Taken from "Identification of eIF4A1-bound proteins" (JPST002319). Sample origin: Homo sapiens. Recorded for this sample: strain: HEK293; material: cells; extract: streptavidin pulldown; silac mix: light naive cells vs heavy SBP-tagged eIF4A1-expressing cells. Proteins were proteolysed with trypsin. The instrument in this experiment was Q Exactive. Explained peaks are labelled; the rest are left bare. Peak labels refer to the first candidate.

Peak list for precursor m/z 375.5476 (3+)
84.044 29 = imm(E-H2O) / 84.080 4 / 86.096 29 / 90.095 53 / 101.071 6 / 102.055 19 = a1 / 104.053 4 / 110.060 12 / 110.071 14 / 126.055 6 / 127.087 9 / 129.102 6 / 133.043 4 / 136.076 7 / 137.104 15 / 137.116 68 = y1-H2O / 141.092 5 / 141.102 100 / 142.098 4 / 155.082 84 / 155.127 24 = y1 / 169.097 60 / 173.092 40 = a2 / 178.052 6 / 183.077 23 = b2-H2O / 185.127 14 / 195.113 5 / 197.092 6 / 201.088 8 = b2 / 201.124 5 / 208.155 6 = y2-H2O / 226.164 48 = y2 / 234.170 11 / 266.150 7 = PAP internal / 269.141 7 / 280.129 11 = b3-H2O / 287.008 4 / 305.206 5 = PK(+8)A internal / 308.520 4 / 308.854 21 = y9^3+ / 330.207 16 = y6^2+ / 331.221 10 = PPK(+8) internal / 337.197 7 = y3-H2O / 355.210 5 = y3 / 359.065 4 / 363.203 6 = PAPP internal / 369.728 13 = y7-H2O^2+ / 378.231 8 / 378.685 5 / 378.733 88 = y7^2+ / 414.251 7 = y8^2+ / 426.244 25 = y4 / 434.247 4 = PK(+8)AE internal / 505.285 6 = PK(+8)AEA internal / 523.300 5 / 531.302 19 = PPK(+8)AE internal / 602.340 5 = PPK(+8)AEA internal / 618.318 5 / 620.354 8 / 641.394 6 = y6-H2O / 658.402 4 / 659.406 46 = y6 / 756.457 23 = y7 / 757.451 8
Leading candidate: EAPAPPK(+8)AEAK(+8)
Estimated confidence: confident
Modifications: a heavy SILAC label on K7 and a heavy SILAC label on K11 | Monoisotopic mass: 1123.6208 Da | Error: +0.1 ppm | Backbone bonds with an ion: 8 of 10 | Source protein: Large ribosomal subunit protein uL23 (RPL23A, P62750) | Protein positions: 8-18 | Order taken from the database: E1-A2, P6-K7